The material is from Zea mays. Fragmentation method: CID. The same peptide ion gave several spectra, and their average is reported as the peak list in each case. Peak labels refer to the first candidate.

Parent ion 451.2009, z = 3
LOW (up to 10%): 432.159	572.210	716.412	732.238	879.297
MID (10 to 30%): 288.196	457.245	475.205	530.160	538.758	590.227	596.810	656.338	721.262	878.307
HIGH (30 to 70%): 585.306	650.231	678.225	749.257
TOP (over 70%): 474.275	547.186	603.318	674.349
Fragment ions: 288.196 -> y2, 474.275 -> y3, 603.318 -> y4, 674.349 -> y5, 538.758 -> y8 2+, 432.159 -> b3, 547.186 -> b4, 678.225 -> b5, 749.257 -> b6, 878.307 -> b7, 457.245 -> y3-NH3, 585.306 -> y4-H2O, 656.338 -> y5-H2O, 530.160 -> b4-NH3, 732.238 -> b6-NH3, 650.231 -> a5, 721.262 -> a6, 879.297 -> b7 M+1
Best candidate: C(cam)DRDMAEWIR (near certain)
Calculated monoisotopic mass: 1350.5809 Da | Intensity explained: 91% | Order not fixed by the main ion series: C1-D2, I9-R10